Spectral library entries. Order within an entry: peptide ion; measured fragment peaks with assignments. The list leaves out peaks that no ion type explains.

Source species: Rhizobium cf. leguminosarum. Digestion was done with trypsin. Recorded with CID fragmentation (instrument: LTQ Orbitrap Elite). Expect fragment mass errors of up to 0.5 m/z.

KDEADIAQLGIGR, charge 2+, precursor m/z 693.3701
402.2/49 (y4);
444.1/24 (b4);
515.2/51 (y5);
559.2/58 (b5);
643.4/48 (y6);
644.2/19 (y6 13C);
672.2/31 (b6);
684.3/67 (precursor-H2O²⁺);
714.4/99 (y7);
715.4/43 (y7 13C);
827.5/100 (y8);
828.4/35 (y8 13C);
942.5/49 (y9);
943.4/24 (y9 13C);
984.5/21 (b9);
996.5/23 (y10-NH3);
997.5/18 (y10-NH3 13C);
1013.5/45 (y10);
1142.6/35 (y11);
1143.6/19 (y11 13C);
1257.7/75 (y12);
1258.7/39 (y12 13C)
Probability correct: 0.99

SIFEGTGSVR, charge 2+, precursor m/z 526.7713
173.0/27 (a2);
175.0/3 (y1);
200.9/21 (b2);
274.0/2 (y2);
348.0/12 (b3);
361.0/7 (y3);
361.9/1 (y3 13C);
418.0/26 (y4);
419.1/3 (y4 13C);
426.6/94 (y8²⁺);
449.1/3 (a4);
459.2/4 (b4-H2O);
477.2/19 (b4);
478.2/3 (b4 13C);
517.7/57 (precursor-H2O²⁺);
519.2/13 (y5);
520.1/3 (y5 13C);
558.2/5 (y6-H2O);
576.2/56 (y6);
577.2/13 (y6 13C);
617.3/4 (b6-H2O);
618.2/2 (b6-H2O 13C);
635.2/9 (b6);
636.2/3 (b6 13C);
674.3/2 (b7-H2O);
705.3/35 (y7);
706.3/7 (y7 13C);
761.2/2 (b8-H2O);
779.4/2 (b8);
834.4/6 (y8-H2O);
852.4/100 (y8);
853.4/34 (y8 13C)
Probability correct: 0.99

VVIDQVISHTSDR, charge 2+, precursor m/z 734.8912
377.0/7 (y3);
427.0/10 (b4);
478.0/24 (y4);
521.7/15 (y9²⁺);
538.2/5 (b5-NH3);
555.2/21 (b5);
570.2/7 (y10-H2O²⁺);
579.1/24 (y10²⁺);
615.2/34 (y5);
616.1/6 (y5 13C);
635.8/80 (y11²⁺);
654.2/28 (b6);
655.3/11 (b6 13C);
685.2/15 (y12²⁺ or y6-NH3);
702.1/97 (y6);
703.2/27 (y6 13C);
725.8/55 (precursor-H2O²⁺);
767.3/11 (b7);
815.2/100 (y7);
816.2/35 (y7 13C);
914.3/36 (y8);
915.3/15 (y8 13C);
973.4/11 (b9-H2O);
991.4/10 (b9);
1025.4/8 (y9-NH3);
1042.4/23 (y9);
1043.3/11 (y9 13C);
1092.5/10 (b10);
1157.4/30 (y10);
1158.4/14 (y10 13C);
1270.5/17 (y11);
1271.4/9 (y11 13C);
1294.5/17 (b12);
1295.6/10 (b12 13C)
Probability correct: 0.99

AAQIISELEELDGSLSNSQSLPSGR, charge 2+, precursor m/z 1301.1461
416.0/90 (y4);
744.2/22 (y7);
945.4/46 (y9);
1032.4/100 (y10);
1033.3/29 (y10 13C);
1145.5/61 (y11);
1146.4/41 (y11 13C);
1197.5/26 (b11);
1289.5/58 (y13);
1290.6/46 (y13 13C);
1404.5/33 (y14);
1405.4/22 (y14 13C);
1569.8/35 (b15);
1646.7/32 (y16);
1647.8/25 (y16 13C);
1770.8/25 (b17);
1771.8/26 (b17 13C);
1775.8/28 (y17);
1985.9/48 (b19)
Probability correct: 0.99

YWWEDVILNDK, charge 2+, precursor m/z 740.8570
322.0/20 (a2);
350.0/39 (b2);
376.0/12 (y3);
489.2/40 (y4);
536.0/10 (b3);
602.3/14 (y5);
659.3/11 (y10²⁺);
665.2/14 (b4);
701.3/12 (y6);
732.0/17 (precursor-H2O²⁺);
780.2/8 (b5);
816.4/34 (y7);
817.2/10 (y7 13C);
879.4/17 (b6);
945.4/34 (y8);
946.3/12 (y8 13C);
992.2/23 (b7);
1105.6/16 (b8);
1106.6/9 (b8 13C);
1131.5/100 (y9);
1132.5/79 (y9 13C)
Probability correct: 0.99